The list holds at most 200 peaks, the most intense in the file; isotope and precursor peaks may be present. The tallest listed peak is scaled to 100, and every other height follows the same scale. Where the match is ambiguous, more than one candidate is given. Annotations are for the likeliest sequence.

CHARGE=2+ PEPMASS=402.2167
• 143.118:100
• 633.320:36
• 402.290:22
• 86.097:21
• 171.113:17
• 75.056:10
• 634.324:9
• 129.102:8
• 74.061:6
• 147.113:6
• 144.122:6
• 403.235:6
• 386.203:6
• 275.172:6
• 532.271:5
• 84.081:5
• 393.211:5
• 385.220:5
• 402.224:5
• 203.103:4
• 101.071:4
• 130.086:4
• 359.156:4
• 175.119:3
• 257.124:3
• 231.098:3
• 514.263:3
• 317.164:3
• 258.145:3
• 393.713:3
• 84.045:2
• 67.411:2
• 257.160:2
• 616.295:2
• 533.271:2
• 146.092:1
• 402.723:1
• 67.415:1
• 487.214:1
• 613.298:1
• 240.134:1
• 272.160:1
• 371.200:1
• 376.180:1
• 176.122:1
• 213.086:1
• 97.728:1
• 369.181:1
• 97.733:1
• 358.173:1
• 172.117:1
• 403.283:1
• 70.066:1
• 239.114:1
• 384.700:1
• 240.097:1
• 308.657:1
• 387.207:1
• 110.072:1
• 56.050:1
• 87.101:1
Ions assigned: y(1) +K = 147.113, y(2) +Q = 275.172, y(4) +EQ = 532.271, y(5) +T = 633.320, y(5)^2 = 317.164, b(2) +GI = 171.113, b(3) +T = 272.160, y(1)-18 = 129.102, y(1)-17 = 130.086, y(2)-18 = 257.160, y(2)-17 = 258.145, y(3)-18 = 385.220, y(3)-17 = 386.203, y(4)-18 = 514.263, y(5)-17 = 616.295, a(2) = 143.118, prec-18^2 = 393.211, int. TE-28 = 203.103, int. TE-18 = 213.086, int. TE = 231.098, int. QQ = 257.124, int. TEQ = 359.156, int. TEQQ = 487.214, imm. T = 74.061, imm. E-18 = 84.045, imm. K-17 = 84.081, imm. L/I = 86.097, imm. Q = 101.071, imm. L/I+i = 87.101, a(2)+i = 144.122, b(2)+i = 172.117, y(3)-17+i = 387.207, prec-18^2+i = 393.713, y(4)+i = 533.271, y(5)+i = 634.324
Top candidate: GITEQQK
Confidence: fairly confident
Modified residues: none; Monoisotopic mass: 802.4185 Da; Backbone bonds with an ion: 4 of 6; Protein's organism: Homo sapiens; Observed mass: 802.419 Da; Order taken from the database: G1-I2, E4-Q5

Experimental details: In terms of species, the sample is from Homo sapiens. Conditions of this sample: strain: M9-ENL1; material: cell lysate; extract: neutravidin pull-down with biotinylated micheliolide probe. Enzymatic digestion was performed using trypsin. Recorded with HCD fragmentation (instrument: Q Exactive Plus).